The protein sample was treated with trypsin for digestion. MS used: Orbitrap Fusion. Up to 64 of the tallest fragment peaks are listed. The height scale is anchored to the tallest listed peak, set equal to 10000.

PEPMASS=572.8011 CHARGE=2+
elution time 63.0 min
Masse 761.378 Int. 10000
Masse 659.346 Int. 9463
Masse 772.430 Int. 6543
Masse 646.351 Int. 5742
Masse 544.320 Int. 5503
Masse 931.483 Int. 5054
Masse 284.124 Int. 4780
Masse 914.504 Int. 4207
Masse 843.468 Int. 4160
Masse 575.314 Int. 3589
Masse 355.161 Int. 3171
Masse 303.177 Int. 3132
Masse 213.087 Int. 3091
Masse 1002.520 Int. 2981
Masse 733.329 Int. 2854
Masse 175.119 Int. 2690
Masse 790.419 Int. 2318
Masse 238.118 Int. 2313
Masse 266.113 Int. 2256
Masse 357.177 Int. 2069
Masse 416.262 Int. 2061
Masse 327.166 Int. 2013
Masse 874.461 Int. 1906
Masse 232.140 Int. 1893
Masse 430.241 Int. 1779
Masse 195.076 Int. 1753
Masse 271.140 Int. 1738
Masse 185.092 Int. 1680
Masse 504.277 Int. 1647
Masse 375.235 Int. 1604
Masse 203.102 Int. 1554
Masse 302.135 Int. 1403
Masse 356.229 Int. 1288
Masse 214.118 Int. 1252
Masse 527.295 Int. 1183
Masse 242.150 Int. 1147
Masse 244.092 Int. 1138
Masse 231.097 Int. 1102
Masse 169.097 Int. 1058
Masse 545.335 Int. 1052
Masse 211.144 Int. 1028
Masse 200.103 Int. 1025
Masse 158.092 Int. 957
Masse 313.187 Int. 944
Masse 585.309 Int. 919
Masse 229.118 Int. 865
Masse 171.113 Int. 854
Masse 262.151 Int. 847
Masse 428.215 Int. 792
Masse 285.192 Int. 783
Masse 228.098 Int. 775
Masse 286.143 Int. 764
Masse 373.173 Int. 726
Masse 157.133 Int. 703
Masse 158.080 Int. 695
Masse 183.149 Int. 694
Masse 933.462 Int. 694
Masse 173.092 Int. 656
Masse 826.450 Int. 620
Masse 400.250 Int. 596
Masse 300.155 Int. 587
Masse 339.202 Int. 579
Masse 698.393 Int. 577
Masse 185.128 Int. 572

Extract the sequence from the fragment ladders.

Given a precursor m/z of 572.8011 and a charge of 2+, the neutral mass equals 1143.588 Da.

y series, reading in from the C-terminus, initial value water plus a proton (19.018):
y1 175.119: +156.101 = R
y2 262.151: +87.032 = S
y3 375.235: +113.084 = L/I
y4 504.277: +129.042 = E
y5 575.314: +71.037 = A
y6 646.351: +71.037 = A
y7 761.378: +115.027 = D
y8 874.461: +113.083 = L/I
y9 931.483: +57.022 = G
y10 1002.520: +71.037 = A
Taking the last y ion from MH+ leaves 142.07 = a gap consistent with A + A

b ladder, starting at 1.007 for a proton, read from the N-terminus:
b 214.118: +213.111 = possibly G + R, or N + V (order not shown)
b 271.140: +57.022 = G

What the steps support is [142.07 Da]AGLDAAELSR; they leave the rest open. L is written for L/I.

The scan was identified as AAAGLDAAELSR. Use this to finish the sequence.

AA weighs 142.074, for the gap of 142.07.
Peptide mass: 1143.588 Da (calculated).

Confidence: 0.99
Labelled peaks:
y1: 175.12
y2: 262.15
y3: 375.24
y4: 504.28
y5: 575.31
y6: 646.35
y7: 761.38
y8: 874.46
y9: 931.48
y10: 1002.52
b3: 214.12
b4: 271.14
y1-NH3: 158.09
AAG internal: 200.10
AGL internal: 242.15
LDA internal: 300.16
AAGL internal: 313.19
AGLD internal: 357.18
Further peaks fit a co-eluting peptide: ETAALDQIAGR (2+), giving b2 231.10, y2 232.14, b3 302.14, y3 303.18, b4 373.17, y4 416.26, y5 544.32, y6 659.35, y7 772.43, y8 843.47, y9 914.50